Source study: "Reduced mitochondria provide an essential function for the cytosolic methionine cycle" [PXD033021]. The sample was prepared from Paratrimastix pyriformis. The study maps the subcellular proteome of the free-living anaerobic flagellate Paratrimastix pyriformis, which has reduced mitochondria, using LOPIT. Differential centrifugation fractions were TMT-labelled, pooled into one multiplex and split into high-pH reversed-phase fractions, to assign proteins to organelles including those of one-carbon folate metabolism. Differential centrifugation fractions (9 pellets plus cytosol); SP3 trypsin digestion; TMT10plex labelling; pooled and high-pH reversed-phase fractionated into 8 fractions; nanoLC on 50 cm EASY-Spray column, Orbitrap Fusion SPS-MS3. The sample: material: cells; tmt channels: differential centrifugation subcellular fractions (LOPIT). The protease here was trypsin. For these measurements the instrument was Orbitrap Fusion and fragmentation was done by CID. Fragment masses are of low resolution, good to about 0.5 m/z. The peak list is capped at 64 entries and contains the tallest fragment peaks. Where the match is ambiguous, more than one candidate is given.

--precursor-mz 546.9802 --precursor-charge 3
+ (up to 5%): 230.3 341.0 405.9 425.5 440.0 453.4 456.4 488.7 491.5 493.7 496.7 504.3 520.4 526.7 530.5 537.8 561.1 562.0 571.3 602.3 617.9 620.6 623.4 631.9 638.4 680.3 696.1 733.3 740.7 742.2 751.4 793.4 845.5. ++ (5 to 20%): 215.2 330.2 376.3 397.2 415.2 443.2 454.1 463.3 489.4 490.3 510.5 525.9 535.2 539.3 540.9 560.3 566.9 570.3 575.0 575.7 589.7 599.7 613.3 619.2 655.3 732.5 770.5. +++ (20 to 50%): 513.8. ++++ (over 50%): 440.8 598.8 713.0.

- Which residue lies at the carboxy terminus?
  Lysine [K].

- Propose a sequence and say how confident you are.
  VDDIGLTDHIALK(+229.16)
Confidence in the match: confident
Not ruled out: -

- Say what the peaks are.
  y9^2: 598.8
y11^2: 713.0
y7^2: 513.8
y1: 376.3
y10^2: 655.3
y12^2: 770.5
y2: 489.4
b3: 330.2
b11^2: 575.7
b8^2 or a4: 415.2
b4: 443.2
y6^2: 463.3
y8^2: 570.3
b2: 215.2
b6: 613.3

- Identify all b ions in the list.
  b2, b3, b4, b6 and b11.

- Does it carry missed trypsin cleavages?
  There are none.

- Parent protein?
  40S ribosomal protein S5-2 (PAPYR_2054, A0ABQ8UT22), residues 20 to 32.

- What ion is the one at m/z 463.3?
  The ion observed at m/z 463.3 is y6^2. It represents the last 6 residues (DHIALK), charge 2+.